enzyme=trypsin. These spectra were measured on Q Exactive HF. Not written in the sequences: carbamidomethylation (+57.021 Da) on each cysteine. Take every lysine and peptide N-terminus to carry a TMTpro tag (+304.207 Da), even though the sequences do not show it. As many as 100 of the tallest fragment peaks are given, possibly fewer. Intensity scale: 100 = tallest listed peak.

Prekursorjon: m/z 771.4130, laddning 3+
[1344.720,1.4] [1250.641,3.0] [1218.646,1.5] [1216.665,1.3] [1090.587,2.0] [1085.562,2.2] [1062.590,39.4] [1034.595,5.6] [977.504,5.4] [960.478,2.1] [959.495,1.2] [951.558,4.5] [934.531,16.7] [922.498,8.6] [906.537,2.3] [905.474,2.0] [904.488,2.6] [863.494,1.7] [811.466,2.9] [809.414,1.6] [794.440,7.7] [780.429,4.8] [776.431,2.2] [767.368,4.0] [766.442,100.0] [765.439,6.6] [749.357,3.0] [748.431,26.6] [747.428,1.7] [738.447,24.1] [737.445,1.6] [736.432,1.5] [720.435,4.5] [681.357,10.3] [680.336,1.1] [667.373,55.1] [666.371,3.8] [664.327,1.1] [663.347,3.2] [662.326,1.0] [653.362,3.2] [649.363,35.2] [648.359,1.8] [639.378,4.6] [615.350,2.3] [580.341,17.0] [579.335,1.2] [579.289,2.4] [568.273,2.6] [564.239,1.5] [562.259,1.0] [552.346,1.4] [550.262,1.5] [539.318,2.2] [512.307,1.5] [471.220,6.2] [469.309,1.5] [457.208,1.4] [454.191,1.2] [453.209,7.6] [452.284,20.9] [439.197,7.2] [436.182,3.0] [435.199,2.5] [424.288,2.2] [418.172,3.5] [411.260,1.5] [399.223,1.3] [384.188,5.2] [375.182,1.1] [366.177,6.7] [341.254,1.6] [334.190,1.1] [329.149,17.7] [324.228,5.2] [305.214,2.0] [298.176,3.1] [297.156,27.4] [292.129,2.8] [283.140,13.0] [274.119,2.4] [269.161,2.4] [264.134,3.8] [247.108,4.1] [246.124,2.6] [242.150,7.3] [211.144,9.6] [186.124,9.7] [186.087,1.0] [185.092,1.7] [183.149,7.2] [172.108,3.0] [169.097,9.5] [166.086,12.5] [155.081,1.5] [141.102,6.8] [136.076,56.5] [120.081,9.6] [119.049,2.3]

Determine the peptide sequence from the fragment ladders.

Precursor m/z 771.4130, charge 3+, neutral mass 2311.217 Da.

y series (read from the C-terminus; start 19.018, water plus a proton):
y1 166.086: +147.068 = F
y2 329.149: +163.063 = Y
y3 457.208: +128.059 = Q
y? 780.429: +323.221 = a gap, left open
y? 1250.641: +470.212 = a gap, left open
Mass difference, last y ion to MH+: 1061.58 = a gap, left open

For the b series, read from the N-terminus and start from a proton (1.007):
b1 452.284: +451.277 = F with the terminal +304.21
b2 580.341: +128.057 = Q
b3 667.373: +87.032 = S
b4 766.442: +99.069 = V
b5 863.494: +97.052 = P
b6 934.531: +71.037 = A
b7 1062.590: +128.059 = Q
b9 1216.665: +154.075 = a gap consistent with G + P
b10 1344.720: +128.055 = Q

b 1344.720 plus y 780.429 differs from the neutral mass plus two protons by 188.08 = a gap consistent with S + T

What the steps support is FQSVPAQ<gap 154.075>Q<gap 188.08><gap 323.221>QYF; they leave the rest open.

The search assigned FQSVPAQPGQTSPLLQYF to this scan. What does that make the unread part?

PG weighs 154.074, for the gap of 154.075.
TS weighs 188.080, for the gap of 188.08.
PLL weighs 323.221, for the gap of 323.221.
Calculated mass 2311.217 Da; observed 2311.217 Da.

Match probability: 0.99
Peak annotations: 120.08 = imm(F); 136.08 = imm(Y); 141.10 = internal-PA-28; 155.08 = internal-PG; 166.09 = y1; 169.10 = internal-PA; 183.15 = internal-PL-28; 185.09 = internal-SP; 186.09 = internal-GQ; 211.14 = internal-PL; 242.15 = internal-LQ; 264.13 = internal-QY-28; 283.14 = internal-QPG; 292.13 = internal-QY; 297.16 = internal-PAQ; 298.18 = internal-SPL; 305.21 = tag ion; 324.23 = internal-PLL; 329.15 = y2; 384.19 = internal-PGQT; 399.22 = internal-TSPL; 411.26 = internal-SPLL; 424.29 = a1; 439.20 = y3-18; 452.28 = b1; 457.21 = y3; 471.22 = internal-PGQTS; 552.35 = a2; 568.27 = internal-PGQTSP; 579.29 = internal-PAQPGQ; 580.34 = b2; 615.35 = internal-PLLQY; 639.38 = a3; 649.36 = b3-18; 667.37 = b3; 738.45 = a4; 748.43 = b4-18; 766.44 = b4; 780.43 = y6; 863.49 = b5; 906.54 = a6; 934.53 = b6; 1034.60 = a7; 1062.59 = b7; 1216.67 = b9; 1250.64 = y11; 1344.72 = b10